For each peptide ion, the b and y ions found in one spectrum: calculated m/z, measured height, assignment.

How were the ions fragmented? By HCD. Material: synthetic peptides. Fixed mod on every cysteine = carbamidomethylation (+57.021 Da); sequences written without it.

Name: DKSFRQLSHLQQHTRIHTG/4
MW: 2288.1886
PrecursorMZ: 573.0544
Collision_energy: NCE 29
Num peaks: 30
177.087 28 y2
244.129 13 b2
314.146 7 y3
317.669 2 b5²⁺
331.161 3 b3
411.222 5 y7²⁺
427.230 4 y4
438.240 5 b7²⁺
443.237 6 y11³⁺
447.574 3 b11³⁺
472.248 5 y12³⁺
475.252 2 y8²⁺
481.756 3 b8²⁺
490.260 3 b12³⁺
539.281 8 y9²⁺
550.286 23 b9²⁺
583.331 4 y5
595.823 13 y10²⁺
606.828 9 b10²⁺
621.663 9 b15³⁺
653.685 16 y16³⁺
659.357 8 b16³⁺
664.353 16 y11²⁺
670.857 7 b11²⁺
682.696 100 y17³⁺
684.379 19 y6
705.044 28 b17³⁺
707.869 12 y12²⁺
764.411 8 y13²⁺
821.438 6 y7

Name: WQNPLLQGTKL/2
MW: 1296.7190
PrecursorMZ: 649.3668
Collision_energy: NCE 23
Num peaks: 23
132.102 1 y1
260.197 9 y2
315.145 84 b2
361.245 2 y3
418.266 16 y4
429.188 32 b3
435.276 2 y8²⁺
492.298 3 y9²⁺
526.241 1 b4
546.325 14 y5
556.327 5 y10²⁺
583.819 1 b10²⁺
639.325 4 b5
659.409 11 y6
752.409 8 b6
772.493 3 y7
869.545 62 y8
880.468 6 b7
937.489 1 b8
983.588 100 y9
1038.537 4 b9
1111.647 6 y10
1166.632 1 b10

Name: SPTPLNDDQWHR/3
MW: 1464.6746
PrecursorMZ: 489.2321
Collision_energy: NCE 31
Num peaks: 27
156.593 2 y2²⁺
175.119 22 y1
185.092 33 b2
249.632 2 y3²⁺
286.140 9 b3
312.178 27 y2
313.662 2 y4²⁺
371.175 5 y5²⁺
383.193 1 b4
428.688 3 y6²⁺
485.710 24 y7²⁺
496.277 1 b5
498.257 27 y3
542.252 25 y8²⁺
590.778 100 y9²⁺
626.316 24 y4
641.302 23 y10²⁺
646.289 4 b11²⁺
689.829 1 y11²⁺
725.346 2 b7
741.343 18 y5
840.373 1 b8
856.370 18 y6
968.432 1 b9
970.413 56 y7
1083.497 21 y8
1180.549 3 y9

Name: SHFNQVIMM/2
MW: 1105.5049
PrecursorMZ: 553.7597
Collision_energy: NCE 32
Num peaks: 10
150.058 46 y1
225.098 9 b2
281.099 52 y2
307.638 6 b5²⁺
357.172 14 b6²⁺
372.167 12 b3
486.210 9 b4
614.268 63 b5
713.337 100 b6
826.421 42 b7

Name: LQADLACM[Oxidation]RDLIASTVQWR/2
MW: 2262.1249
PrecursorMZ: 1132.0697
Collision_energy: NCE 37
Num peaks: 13
175.119 100 y1
242.150 67 b2
313.187 18 b3
428.214 44 b4
489.257 20 y3
588.325 17 y4
672.873 27 y11²⁺
689.373 18 y5
776.405 26 y6
847.442 56 y7
960.526 33 y8
1073.610 76 y9
1188.637 27 y10

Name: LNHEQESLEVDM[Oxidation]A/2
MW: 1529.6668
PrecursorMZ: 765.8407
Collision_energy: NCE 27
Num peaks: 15
237.090 70 y2
352.117 87 y3
365.193 14 b3
451.186 28 y4
476.230 20 b8²⁺
540.751 31 b9²⁺
590.286 13 b10²⁺
622.294 18 b5
647.799 44 b11²⁺
751.337 27 b6
838.369 24 b7
951.453 42 b8
1080.496 100 b9
1179.564 70 b10
1294.591 30 b11

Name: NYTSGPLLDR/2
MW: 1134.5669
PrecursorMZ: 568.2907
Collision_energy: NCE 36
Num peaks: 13
175.119 39 y1
278.114 22 b2
290.146 7 y2
307.187 7 y5²⁺
335.698 2 y6²⁺
379.161 6 b3
403.230 9 y3
516.314 4 y4
613.367 26 y5
670.388 37 y6
757.420 70 y7
858.468 100 y8
1021.531 2 y9

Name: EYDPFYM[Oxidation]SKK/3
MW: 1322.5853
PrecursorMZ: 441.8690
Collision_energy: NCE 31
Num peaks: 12
147.113 14 y1
255.141 2 y4²⁺
275.208 2 y2
336.673 8 y5²⁺
362.240 7 y3
410.207 13 y6²⁺
458.733 100 y7²⁺
509.275 11 y4
516.247 13 y8²⁺
672.339 36 y5
819.407 33 y6
916.460 2 y7

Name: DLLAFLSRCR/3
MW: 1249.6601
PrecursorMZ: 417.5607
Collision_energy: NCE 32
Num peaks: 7
175.119 13 y1
229.118 13 b2
335.150 2 y2
346.187 4 y5²⁺
419.721 19 y6²⁺
455.240 70 y7²⁺
511.782 100 y8²⁺

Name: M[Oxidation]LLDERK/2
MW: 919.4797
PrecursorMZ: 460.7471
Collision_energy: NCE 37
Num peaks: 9
147.113 19 y1
261.127 18 b2
303.214 16 y2
330.687 5 y5²⁺
374.211 8 b3
432.257 100 y3
547.283 52 y4
660.367 88 y5
773.452 22 y6

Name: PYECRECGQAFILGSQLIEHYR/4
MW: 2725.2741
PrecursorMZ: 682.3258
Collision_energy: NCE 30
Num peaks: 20
175.119 61 y1
238.124 20 y3²⁺
261.123 22 b2
338.182 25 y2
475.241 26 y3
523.275 17 y8²⁺
551.786 27 y9²⁺
590.729 31 b9²⁺
604.284 61 y4
608.328 46 y10²⁺
626.248 65 b10²⁺
664.870 21 y11²⁺
674.335 33 y17³⁺
699.782 62 b11²⁺
717.368 100 y5
738.404 17 y12²⁺
756.324 40 b12²⁺
822.727 23 y20³⁺
830.452 61 y6
1102.564 33 y9

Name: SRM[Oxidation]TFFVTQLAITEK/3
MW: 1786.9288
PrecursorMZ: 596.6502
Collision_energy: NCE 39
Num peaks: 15
147.113 100 y1
244.140 7 b2
276.155 18 y2
320.150 5 b5²⁺
377.203 49 y3
490.287 19 y4
492.223 20 b4
561.324 40 y5
639.292 35 b5
674.408 27 y6
786.360 44 b6
802.467 9 y7
821.419 9 b14²⁺
885.429 14 b7
903.515 13 y8

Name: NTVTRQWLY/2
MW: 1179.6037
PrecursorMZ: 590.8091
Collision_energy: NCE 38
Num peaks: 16
182.081 71 y1
216.098 44 b2
295.165 23 y2
315.166 4 b3
416.214 3 b4
443.730 2 b7²⁺
500.272 2 b8²⁺
572.315 42 b5
609.303 4 y4
700.374 59 b6
765.404 14 y5
866.452 100 y6
886.453 57 b7
965.520 89 y7
999.537 12 b8
1066.568 8 y8

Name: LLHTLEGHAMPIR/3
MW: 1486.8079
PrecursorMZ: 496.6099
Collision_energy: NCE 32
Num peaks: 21
175.119 29 y1
227.175 11 b2
362.700 21 y6²⁺
364.234 15 b3
385.256 63 y3
391.211 30 y7²⁺
451.248 23 b8²⁺
455.732 15 y8²⁺
486.767 9 b9²⁺
512.274 25 y9²⁺
516.296 65 y4
562.798 57 y10²⁺
578.366 6 b5
587.333 100 y5
631.327 50 y11²⁺
724.392 10 y6
764.430 7 b7
781.414 24 y7
910.456 24 y8
1023.540 29 y9
1124.588 18 y10